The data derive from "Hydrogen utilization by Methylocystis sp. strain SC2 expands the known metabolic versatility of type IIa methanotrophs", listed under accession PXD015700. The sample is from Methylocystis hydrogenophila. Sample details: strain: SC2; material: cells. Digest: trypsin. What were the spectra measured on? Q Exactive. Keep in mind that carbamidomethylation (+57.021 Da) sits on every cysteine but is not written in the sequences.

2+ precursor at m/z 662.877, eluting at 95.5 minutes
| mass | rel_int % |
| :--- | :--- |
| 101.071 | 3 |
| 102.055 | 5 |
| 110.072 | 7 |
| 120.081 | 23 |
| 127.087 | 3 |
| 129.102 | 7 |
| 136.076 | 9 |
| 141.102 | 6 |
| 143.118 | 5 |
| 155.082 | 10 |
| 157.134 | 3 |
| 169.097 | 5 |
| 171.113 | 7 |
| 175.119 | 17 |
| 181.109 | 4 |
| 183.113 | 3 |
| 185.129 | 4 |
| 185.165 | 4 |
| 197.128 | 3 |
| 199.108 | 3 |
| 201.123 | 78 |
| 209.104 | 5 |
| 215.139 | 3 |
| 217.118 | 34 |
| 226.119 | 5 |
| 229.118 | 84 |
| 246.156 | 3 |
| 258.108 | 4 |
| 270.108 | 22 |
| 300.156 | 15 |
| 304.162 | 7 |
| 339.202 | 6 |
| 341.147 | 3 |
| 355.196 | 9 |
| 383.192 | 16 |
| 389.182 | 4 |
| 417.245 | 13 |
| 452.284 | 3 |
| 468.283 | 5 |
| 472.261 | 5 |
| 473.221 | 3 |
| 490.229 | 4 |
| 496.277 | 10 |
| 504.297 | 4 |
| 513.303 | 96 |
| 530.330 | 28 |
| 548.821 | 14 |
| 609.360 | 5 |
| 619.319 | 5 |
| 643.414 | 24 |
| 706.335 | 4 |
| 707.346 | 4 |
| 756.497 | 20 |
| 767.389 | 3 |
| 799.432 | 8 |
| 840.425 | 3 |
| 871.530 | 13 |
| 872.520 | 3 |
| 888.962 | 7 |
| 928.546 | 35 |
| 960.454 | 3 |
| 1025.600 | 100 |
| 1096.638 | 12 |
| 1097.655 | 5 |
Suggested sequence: DLAPGDLLLIER (prob. 0.99)
Matched intensity: 76%; Bond coverage: 10 of 11; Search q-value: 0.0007; Measured neutral mass: 1323.739 Da; Order not fixed by the main ion series: D1-L2
What each peak is: 175.12 -> y1; 304.16 -> y2; 417.25 -> y3; 530.33 -> y4; 643.41 -> y5; 756.50 -> y6; 871.53 -> y7; 928.55 -> y8; 1025.60 -> y9; 513.30 -> y9²⁺; 1096.64 -> y10; 548.82 -> y10²⁺; 229.12 -> b2; 300.16 -> b3; 504.30 -> y9-H2O²⁺; 201.12 -> a2; 127.09 -> internal PG-CO; 141.10 -> internal AP-CO; 155.08 -> internal PG; 157.13 -> internal LA-CO; 169.10 -> internal AP; 185.13 -> internal LA; 226.12 -> internal APG; 270.11 -> internal PGD; 339.20 -> internal LAPG; 341.15 -> internal APGD; 383.19 -> internal PGDL; 496.28 -> internal PGDLL; 609.36 -> internal PGDLLL; 102.06 -> E immonium